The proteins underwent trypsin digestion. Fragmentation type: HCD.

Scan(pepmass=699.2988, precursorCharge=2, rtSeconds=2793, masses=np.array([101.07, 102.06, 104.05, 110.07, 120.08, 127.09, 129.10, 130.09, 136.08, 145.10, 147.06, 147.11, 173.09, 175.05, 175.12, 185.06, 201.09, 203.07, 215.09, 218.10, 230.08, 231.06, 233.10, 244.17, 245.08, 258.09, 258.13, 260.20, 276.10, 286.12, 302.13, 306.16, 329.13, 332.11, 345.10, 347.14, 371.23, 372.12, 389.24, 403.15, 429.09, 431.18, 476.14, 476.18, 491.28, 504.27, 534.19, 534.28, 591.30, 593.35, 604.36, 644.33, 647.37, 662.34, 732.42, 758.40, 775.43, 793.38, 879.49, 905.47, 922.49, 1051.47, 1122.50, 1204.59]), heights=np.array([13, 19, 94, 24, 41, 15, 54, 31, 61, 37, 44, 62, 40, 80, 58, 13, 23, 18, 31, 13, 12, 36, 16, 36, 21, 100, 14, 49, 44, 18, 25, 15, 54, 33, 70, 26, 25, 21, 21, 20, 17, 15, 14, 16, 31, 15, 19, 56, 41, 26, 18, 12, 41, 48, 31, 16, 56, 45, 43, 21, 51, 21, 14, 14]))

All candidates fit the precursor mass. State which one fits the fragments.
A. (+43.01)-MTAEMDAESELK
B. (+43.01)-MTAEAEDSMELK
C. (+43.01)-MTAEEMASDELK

Option C: (+43.01)-MTAEEMASDELK. Matched b and y ions: 9 for A, 9 for B and 13 for C.

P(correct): 99%
Peak assignments: y1 147.11, y2 260.20, y3 389.24, y4 504.27, y5 591.30, y6 662.34, y7 793.38, y9 1051.47, y10 1122.50, b1 175.05, b2 276.10, b3 347.14, b4 476.18, y1-H2O 129.10, y1-NH3 130.09, y3-H2O 371.23, y6-H2O 644.33, b2-H2O 258.09, b3-H2O 329.13, a1 147.06, int(TA-CO) 145.10, int(TA) 173.09, int(SD-H2O) 185.06, int(AE) 201.09, int(SD) 203.07, int(DE) 245.08, int(TAE) 302.13, int(SDE) 332.11, int(ASDE) 403.15, int(TAEE) 431.18, imm E 102.06, imm M 104.05